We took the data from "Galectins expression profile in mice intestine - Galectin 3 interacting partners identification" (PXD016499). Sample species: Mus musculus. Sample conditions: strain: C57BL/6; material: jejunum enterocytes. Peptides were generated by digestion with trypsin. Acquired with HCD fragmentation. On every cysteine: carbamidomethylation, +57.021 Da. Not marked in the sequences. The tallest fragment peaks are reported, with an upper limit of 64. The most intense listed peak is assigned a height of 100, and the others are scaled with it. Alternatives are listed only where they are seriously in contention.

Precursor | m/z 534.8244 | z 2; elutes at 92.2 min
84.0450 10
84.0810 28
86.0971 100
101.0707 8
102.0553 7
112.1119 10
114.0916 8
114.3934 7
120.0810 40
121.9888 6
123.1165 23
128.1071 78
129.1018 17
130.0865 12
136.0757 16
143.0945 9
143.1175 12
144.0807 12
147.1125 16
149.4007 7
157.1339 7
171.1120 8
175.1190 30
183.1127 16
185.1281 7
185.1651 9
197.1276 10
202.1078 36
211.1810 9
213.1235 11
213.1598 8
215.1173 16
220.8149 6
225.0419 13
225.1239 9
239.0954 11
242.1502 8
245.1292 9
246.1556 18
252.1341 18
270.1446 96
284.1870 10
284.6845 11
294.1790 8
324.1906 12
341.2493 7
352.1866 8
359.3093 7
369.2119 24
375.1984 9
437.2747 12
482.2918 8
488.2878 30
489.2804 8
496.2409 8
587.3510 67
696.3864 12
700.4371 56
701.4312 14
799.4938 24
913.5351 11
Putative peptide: [+42.0106]-INVLVLEAR
Assignment confidence: fairly high, 85%
Could also be: -
Explained intensity: 56%
Cleavages seen: 8 of 8
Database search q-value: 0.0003
From protein: Amine oxidase [flavin-containing] A (Maoa, Q64133)
Protein positions: 37-45
Neutral mass: 1067.634 Da
Order not shown by the fragments: none
Assigned peaks: [(84.0450, "E-H2O immonium"), (86.0971, "L/I immonium"), (102.0553, "E immonium"), (128.1071, "a1"), (175.1190, "y1"), (185.1651, "VL-CO internal"), (213.1598, "VL internal"), (242.1502, "a2"), (246.1556, "y2"), (252.1341, "b2-H2O"), (270.1446, "b2"), (294.1790, "y5(2+)"), (352.1866, "b3-NH3"), (369.2119, "b3"), (375.1984, "y3"), (482.2918, "b4"), (488.2878, "y4"), (587.3510, "y5"), (700.4371, "y6"), (799.4938, "y7"), (913.5351, "y8")]